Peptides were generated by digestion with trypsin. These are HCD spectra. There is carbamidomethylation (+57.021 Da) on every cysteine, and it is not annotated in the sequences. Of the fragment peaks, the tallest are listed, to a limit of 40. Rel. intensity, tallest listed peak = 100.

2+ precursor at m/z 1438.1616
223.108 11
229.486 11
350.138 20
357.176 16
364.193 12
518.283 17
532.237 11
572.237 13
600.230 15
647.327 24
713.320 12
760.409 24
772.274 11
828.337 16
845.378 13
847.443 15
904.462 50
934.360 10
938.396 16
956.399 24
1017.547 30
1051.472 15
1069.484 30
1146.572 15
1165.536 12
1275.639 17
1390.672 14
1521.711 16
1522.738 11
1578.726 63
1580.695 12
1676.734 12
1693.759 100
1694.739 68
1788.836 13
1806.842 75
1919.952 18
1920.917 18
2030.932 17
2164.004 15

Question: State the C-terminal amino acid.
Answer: K, that is, lysine.

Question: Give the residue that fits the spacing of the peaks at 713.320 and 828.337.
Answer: The two peaks differ by 115.017; this matches aspartate (D), residue mass 115.027.

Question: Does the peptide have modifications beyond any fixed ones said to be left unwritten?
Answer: Yes; deamidation on N11.

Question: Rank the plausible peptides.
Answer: YGESYLDQILN(+0.98)GMDEELGSLEELEK
Chance of being right: 99%

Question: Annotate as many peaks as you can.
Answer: 350.138 [b3] | 357.176 [int. LDQ] | 518.283 [y4] | 572.237 [a5] | 600.230 [b5] | 647.327 [y5] | 713.320 [b6] | 760.409 [y6] | 828.337 [b7] | 847.443 [y7] | 904.462 [y8] | 938.396 [b8-H2O] | 956.399 [b8] | 1017.547 [y9] | 1051.472 [b9-H2O] | 1069.484 [b9] | 1146.572 [y10] | 1165.536 [b10-NH3] | 1275.639 [y11] | 1390.672 [y12] | 1521.711 [y13] | 1578.726 [y14] | 1676.734 [y15-NH3] | 1693.759 [y15] | 1788.836 [y16-H2O] | 1806.842 [y16] | 1919.952 [y17] | 2030.932 [y18-NH3]

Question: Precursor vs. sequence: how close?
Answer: We calculate m/z 1438.1575, so the error is +2.8 ppm.

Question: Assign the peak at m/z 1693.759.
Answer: m/z 1693.759 is assigned as y15, that is, the last 15 residues (NGMDEELGSLEELEK), charge 1+.